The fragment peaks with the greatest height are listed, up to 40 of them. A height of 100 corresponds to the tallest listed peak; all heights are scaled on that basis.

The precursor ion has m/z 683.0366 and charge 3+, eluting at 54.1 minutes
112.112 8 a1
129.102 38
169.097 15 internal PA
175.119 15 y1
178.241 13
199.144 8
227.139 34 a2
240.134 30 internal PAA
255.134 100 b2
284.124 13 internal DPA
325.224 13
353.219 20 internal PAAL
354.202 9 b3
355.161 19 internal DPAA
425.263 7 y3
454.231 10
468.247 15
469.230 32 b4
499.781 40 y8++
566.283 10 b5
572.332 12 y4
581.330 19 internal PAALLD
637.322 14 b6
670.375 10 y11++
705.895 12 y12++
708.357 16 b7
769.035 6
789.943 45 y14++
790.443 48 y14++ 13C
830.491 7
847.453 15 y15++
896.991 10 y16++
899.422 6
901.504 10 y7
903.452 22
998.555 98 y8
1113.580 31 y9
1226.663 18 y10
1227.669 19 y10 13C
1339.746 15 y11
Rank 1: [Delta:H(2)C(2)]-IDVDPAALLDPSNKFHLR - strong
Calculated monoisotopic mass: 2046.0898 Da
Precursor mass error: -0.9 ppm
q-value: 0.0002
Neutral mass: 2046.088 Da
Residues whose order the peaks leave open: I1-D2, S12-K14, H16-L17

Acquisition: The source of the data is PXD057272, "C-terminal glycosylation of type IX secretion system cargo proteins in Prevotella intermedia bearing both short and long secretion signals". The sample was sourced from Prevotella intermedia ATCC 25611 = DSM 20706. Conditions of this sample: strain: ATCC 25611; medium: brain-heart infusion and tryptic soy broth with hemin, vitamin K and cysteine; time: 24 h growth. The protease used was trypsin. Acquisition instrument: Orbitrap Fusion Lumos.